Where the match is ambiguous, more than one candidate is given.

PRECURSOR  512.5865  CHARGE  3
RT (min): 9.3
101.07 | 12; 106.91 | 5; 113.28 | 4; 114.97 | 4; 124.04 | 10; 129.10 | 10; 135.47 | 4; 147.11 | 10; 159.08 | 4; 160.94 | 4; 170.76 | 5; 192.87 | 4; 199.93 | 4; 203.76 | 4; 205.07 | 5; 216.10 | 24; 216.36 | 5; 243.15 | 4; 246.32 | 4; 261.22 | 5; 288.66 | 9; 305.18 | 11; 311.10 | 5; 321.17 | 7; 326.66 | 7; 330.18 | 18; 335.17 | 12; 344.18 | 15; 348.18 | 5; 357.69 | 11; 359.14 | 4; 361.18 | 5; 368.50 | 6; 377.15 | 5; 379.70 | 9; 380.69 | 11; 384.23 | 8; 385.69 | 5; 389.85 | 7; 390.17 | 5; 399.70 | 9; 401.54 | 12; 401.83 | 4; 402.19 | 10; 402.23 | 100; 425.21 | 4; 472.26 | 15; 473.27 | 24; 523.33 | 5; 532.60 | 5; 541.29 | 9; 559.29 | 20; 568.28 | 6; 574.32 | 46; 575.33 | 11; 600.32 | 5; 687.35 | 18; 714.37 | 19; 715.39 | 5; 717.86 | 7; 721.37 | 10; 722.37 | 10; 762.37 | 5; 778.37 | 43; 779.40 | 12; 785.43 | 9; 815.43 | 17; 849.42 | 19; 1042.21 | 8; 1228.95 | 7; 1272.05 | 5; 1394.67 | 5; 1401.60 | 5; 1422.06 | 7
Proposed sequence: TNKGASQAGM[Oxidation]TAPGTK, near certain
Modifications: oxidation on M10
Molecular formula: C61H106N20O24S
Intensity explained: 59%
Bonds covered: 13 of 15
From protein: Calponin-1 (CNN1, P51911)
Protein positions: 210-225
Species: Homo sapiens
Interpreted peaks:
101.07  immonium Q
129.10  y1-H2O
147.11  y1
159.08  internal-AS
205.07  internal-GM[Oxidation]
216.10  b2
243.15  internal-NK
305.18  y3
335.17  b7-H2O++
344.18  b7++
361.18  y7++
377.15  internal-AGM[Oxidation]T
379.70  b8++
380.69  y8-H2O++
384.23  y4-H2O
399.70  b9-NH3++
402.23  y4
425.21  y9++
472.26  b5
473.27  y5
559.29  b6
568.28  y12++
574.32  y6
687.35  b7
717.86  y15++
721.37  y7
778.37  y8
849.42  y9

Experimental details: Organism(s): Homo sapiens. Fragmentation by HCD.